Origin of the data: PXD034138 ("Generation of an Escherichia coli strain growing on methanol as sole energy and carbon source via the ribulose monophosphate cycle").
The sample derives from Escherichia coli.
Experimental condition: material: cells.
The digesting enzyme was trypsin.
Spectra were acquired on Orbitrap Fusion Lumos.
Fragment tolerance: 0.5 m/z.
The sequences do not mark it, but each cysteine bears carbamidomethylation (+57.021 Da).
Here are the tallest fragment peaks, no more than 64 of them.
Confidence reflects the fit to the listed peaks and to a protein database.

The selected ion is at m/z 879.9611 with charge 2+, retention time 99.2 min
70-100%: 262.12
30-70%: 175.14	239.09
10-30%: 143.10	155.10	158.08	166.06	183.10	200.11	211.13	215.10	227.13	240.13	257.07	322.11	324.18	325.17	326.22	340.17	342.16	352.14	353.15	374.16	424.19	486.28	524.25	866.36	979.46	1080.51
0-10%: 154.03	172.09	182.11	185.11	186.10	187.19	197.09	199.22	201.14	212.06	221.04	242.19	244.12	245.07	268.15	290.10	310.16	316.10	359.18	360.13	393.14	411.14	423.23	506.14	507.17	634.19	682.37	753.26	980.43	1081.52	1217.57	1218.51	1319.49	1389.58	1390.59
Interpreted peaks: 158.08 -> y1-NH3 | 172.09 -> a2 | 175.14 -> y1 | 182.11 -> b2-H2O | 183.10 -> b2-NH3 | 200.11 -> b2 | 239.09 -> b3-H2O | 244.12 -> y2-H2O | 257.07 -> b3 | 262.12 -> y2 | 342.16 -> a4 | 352.14 -> b4-H2O | 353.15 -> b4-NH3 | 359.18 -> y3-H2O | 360.13 -> y3-NH3 | 423.23 -> b5-H2O | 424.19 -> b5-NH3 | 506.14 -> y4-H2O | 507.17 -> y4-NH3 | 524.25 -> y4 or b6-H2O | 682.37 -> y6 | 753.26 -> y7 | 866.36 -> y8 | 979.46 -> y9 | 980.43 -> y9 iso1 | 1080.51 -> y10 | 1081.52 -> y10 iso1 | 1217.57 -> y11 | 1389.58 -> y13
Sequence: QAGIATHTLIASAFDSR [very high]
Molecular formula: C76H123N23O25; Theoretical neutral mass: 1757.9060 Da; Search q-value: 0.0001; Source protein: Phosphoribosylglycinamide formyltransferase (purN, P08179); Taxon: Escherichia coli